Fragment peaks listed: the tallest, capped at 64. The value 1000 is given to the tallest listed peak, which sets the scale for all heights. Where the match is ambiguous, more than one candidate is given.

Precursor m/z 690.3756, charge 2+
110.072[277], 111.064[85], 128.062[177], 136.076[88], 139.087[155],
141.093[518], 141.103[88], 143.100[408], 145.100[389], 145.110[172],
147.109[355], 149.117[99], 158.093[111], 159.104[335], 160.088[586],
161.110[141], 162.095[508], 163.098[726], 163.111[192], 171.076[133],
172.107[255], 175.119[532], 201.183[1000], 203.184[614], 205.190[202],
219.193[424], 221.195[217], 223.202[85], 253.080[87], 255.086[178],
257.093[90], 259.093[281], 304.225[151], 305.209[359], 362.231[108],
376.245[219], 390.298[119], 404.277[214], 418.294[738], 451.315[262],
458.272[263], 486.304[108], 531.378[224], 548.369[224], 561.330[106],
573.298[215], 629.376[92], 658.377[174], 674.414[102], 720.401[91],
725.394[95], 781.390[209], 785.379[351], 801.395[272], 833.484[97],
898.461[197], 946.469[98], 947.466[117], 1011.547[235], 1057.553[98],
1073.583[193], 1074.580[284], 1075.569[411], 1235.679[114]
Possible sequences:
* [iTRAQ8plex]-LIPDDVM[Oxidation]TR (confidence 90%)
Calculated monoisotopic mass: 1378.7433 Da; Matched intensity: 18%; Bonds covered: 3 of 8; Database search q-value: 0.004; Taxon: Homo sapiens; Stretches of unproven order: P3-T8
Assignments:
110.072[277] = ?, 111.064[85] = ?, 128.062[177] = ?, 136.076[88] = ?, 139.087[155] = ?,
141.093[518] = ?, 141.103[88] = ?, 143.100[408] = ?, 145.100[389] = ?, 145.110[172] = ?,
147.109[355] = ?, 149.117[99] = ?, 158.093[111] = y1-NH3+, 159.104[335] = ?, 160.088[586] = ?,
161.110[141] = ?, 162.095[508] = ?, 163.098[726] = ?, 163.111[192] = ?, 171.076[133] = ?,
172.107[255] = ?, 175.119[532] = y1+, 201.183[1000] = ?, 203.184[614] = ?, 205.190[202] = ?,
219.193[424] = ?, 221.195[217] = ?, 223.202[85] = ?, 253.080[87] = ?, 255.086[178] = ?,
257.093[90] = ?, 259.093[281] = ?, 304.225[151] = ?, 305.209[359] = ?, 362.231[108] = ?,
376.245[219] = ?, 390.298[119] = a1+, 404.277[214] = ?, 418.294[738] = b1+, 451.315[262] = ?,
458.272[263] = y4-CH4SO+, 486.304[108] = ?, 531.378[224] = b2+, 548.369[224] = ?, 561.330[106] = ?,
573.298[215] = y5-CH4SO+, 629.376[92] = ?, 658.377[174] = p-CH4SO++, 674.414[102] = ?, 720.401[91] = ?,
725.394[95] = ?, 781.390[209] = ?, 785.379[351] = y7-CH4SO+, 801.395[272] = ?, 833.484[97] = ?,
898.461[197] = y8-CH4SO+, 946.469[98] = ?, 947.466[117] = ?, 1011.547[235] = ?, 1057.553[98] = ?,
1073.583[193] = ?, 1074.580[284] = ?, 1075.569[411] = ?, 1235.679[114] = ?

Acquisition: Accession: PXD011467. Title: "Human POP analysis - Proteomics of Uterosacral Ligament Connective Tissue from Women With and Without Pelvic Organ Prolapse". organism=Homo sapiens. Recorded for this sample: material: uterosacral ligament connective tissue. The digestion used trypsin. The mass spectrometer used for acquisition was Q Exactive.